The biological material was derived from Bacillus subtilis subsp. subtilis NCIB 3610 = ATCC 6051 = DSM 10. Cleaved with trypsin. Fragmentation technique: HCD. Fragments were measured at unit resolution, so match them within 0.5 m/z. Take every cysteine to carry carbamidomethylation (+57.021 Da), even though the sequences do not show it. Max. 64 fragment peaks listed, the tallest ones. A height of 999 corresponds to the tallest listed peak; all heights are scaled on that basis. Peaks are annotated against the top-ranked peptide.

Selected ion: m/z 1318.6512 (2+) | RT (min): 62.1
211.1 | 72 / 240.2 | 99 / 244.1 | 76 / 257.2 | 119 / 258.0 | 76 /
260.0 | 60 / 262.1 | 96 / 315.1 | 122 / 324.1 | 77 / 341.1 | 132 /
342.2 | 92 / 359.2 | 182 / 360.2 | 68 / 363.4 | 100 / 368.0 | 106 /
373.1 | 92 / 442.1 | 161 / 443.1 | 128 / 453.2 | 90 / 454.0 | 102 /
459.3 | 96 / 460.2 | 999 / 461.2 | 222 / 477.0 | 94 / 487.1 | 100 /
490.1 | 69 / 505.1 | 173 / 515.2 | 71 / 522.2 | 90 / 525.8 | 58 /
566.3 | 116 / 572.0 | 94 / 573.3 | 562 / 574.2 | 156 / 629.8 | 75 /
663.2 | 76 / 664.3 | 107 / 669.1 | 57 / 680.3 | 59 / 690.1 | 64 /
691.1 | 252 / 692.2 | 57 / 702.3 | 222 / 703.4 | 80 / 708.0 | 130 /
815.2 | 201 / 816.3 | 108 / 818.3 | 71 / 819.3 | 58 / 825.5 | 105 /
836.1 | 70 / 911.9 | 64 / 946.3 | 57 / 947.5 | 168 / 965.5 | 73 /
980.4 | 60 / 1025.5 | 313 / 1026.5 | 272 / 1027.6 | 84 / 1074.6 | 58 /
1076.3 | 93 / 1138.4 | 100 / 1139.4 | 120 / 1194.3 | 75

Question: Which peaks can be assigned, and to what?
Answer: [(262.1, "y2"), (460.2, "y4"), (573.3, "y5"), (702.3, "y6"), (815.2, "y7"), (1025.5, "y9"), (1138.4, "y10"), (1139.4, "y19^2"), (258.0, "b2"), (359.2, "b3"), (522.2, "b4"), (708.0, "b5"), (836.1, "b6"), (244.1, "y2-H2O"), (442.1, "y4-H2O"), (240.2, "b2-H2O"), (341.1, "b3-H2O"), (505.1, "b4-NH3"), (691.1, "b5-NH3"), (818.3, "b6-H2O"), (946.3, "b7-H2O"), (947.5, "b7-NH3"), (1074.6, "b8-H2O"), (680.3, "a5"), (461.2, "y4 iso1"), (574.2, "y5 iso1"), (692.2, "b5-NH3 iso1"), (703.4, "y6 iso1"), (816.3, "y7 iso1")]

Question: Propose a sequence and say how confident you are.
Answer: QETYWQQQFSGDLPILELPTDK
Probability correct: 99%
Next best: -

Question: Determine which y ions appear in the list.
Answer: y2, y4, y5, y6, y7, y9, y10 and y19.

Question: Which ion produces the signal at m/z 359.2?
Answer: That peak, m/z 359.2, is b3: the first 3 residues (QET), charge 1+.

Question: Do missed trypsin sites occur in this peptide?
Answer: No.

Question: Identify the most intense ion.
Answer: m/z 460.2 = y4; the last 4 residues (PTDK), charge 1+.